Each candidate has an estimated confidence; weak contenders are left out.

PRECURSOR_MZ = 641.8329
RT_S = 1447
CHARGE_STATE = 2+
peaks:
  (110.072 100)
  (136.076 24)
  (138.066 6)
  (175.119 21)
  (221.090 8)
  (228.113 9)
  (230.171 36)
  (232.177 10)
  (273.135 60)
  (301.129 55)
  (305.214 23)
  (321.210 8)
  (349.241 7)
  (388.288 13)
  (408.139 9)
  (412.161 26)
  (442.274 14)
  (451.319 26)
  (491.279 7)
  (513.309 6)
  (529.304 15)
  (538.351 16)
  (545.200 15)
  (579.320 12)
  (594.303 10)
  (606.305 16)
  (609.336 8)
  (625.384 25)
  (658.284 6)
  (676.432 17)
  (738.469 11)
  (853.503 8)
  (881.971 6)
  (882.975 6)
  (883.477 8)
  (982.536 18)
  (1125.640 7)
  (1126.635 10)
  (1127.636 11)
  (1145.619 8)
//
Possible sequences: {"HYEDLSSK[+304.2071]": "high, 99%"}
Mods: a TMTpro tag on K8; Elemental formula: C50[13C]7H88N12[15N]2O19; Monoisotopic mass: 1281.6526 Da; Precursor error: -1.0 ppm; Explained intensity: 60%; Backbone bonds with an ion: 6 of 7; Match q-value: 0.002; Residues the ladder does not order: H1-Y2
Peak identities: imm(H) at 110.072, imm(Y) at 136.076, a2 at 273.135, b2 at 301.129, intact tag at 305.214, int YED at 408.139, b3-H2O at 412.161, y1 at 451.319, y2 at 538.351, b4 at 545.200, y3 at 625.384, b5 at 658.284, y4 at 738.469, y5 at 853.503, y6 at 982.536

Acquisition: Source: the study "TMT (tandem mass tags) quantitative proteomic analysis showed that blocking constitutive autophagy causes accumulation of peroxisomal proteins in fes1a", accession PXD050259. Sampled organism(s): Arabidopsis thaliana. Proteolysis was carried out with trypsin. For these measurements the instrument was Q Exactive HF and fragmentation was done by HCD.